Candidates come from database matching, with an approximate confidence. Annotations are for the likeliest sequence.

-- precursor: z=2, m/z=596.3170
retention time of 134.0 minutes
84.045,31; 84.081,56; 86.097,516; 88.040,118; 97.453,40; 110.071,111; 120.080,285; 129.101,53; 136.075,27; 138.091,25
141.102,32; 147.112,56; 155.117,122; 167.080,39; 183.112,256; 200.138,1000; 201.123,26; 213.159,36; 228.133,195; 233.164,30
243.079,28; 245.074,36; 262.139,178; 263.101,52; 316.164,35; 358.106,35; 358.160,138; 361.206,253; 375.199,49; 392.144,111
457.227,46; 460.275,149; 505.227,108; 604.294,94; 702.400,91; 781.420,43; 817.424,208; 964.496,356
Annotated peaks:
immonium E-H2O: 84.045
immonium K-NH3: 84.081
immonium L/I: 86.097
immonium D: 88.040
immonium F: 120.080
y(1)-H2O: 129.101
y(1): 147.112
a(2): 200.138
internal-LV: 213.159
b(2): 228.133
internal-DE: 245.074
y(2): 262.139
internal-FD: 263.101
internal-DEL: 358.160
y(3): 361.206
b(3): 375.199
internal-FDE: 392.144
internal-DELV: 457.227
y(4): 460.275
internal-LFDE: 505.227
y(6): 702.400
y(7): 817.424
y(8): 964.496
Candidate peptides:
1) NLFDELVVDK (near certain)
Formula: C54H86N12O18
Monoisotopic mass: 1190.6183 Da
Share of listed intensity explained: 81%
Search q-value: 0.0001
Residues the ladder does not order: N1-L2, E5-L6

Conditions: The sample was digested using trypsin. Data acquired on Q Exactive Plus.